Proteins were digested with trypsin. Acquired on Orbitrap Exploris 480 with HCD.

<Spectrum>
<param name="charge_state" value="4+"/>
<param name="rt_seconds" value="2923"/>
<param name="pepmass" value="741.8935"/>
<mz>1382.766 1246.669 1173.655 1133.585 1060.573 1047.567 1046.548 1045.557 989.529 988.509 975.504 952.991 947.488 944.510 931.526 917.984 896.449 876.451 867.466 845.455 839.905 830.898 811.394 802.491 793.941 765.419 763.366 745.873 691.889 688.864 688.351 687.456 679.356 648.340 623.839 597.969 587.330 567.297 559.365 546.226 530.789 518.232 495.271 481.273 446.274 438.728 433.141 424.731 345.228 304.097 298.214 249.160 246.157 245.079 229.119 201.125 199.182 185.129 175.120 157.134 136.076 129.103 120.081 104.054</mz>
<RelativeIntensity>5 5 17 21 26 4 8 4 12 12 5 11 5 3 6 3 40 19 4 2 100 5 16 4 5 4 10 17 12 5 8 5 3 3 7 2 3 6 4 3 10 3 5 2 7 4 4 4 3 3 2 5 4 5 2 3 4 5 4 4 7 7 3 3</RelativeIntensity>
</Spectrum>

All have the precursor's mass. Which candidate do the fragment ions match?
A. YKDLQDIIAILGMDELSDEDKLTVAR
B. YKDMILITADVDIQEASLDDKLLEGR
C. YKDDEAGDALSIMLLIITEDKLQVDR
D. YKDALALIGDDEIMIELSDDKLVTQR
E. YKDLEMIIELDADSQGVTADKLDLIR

It is A, YKDLQDIIAILGMDELSDEDKLTVAR.

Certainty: firm
Matched peaks: 839.905 -> y_15++, 896.449 -> y_16++, 1060.573 -> b_9, 1133.585 -> y_10, 876.451 -> b_7, 745.873 -> y_13++, 1173.655 -> b_10, 811.394 -> y_14++, 988.509 -> y_18++, 989.529 -> b_8, 952.991 -> y_17++, 763.366 -> b_6, 530.789 -> b_9++, 1046.548 -> y_9, 446.274 -> y_4, 623.839 -> y_11++, 136.076 -> Y immonium, 567.297 -> y_10++, 931.526 -> y_8, 687.456 -> y_6, 495.271 -> b_8++, 1246.669 -> y_11, 185.129 -> internal IA, 830.898 -> y_15-H2O++, 245.079 -> internal DE, 438.728 -> b_7++, 175.120 -> y_1, 246.157 -> y_2, 433.141 -> internal GMDE, 157.134 -> internal IA-CO, 648.340 -> b_5, 201.125 -> internal LS, 679.356 -> y_12-H2O++, 587.330 -> b_10++, 104.054 -> M immonium, 304.097 -> internal GMD, 345.228 -> y_3, 298.214 -> internal IIA, 229.119 -> internal DL, 597.969 -> y_16+++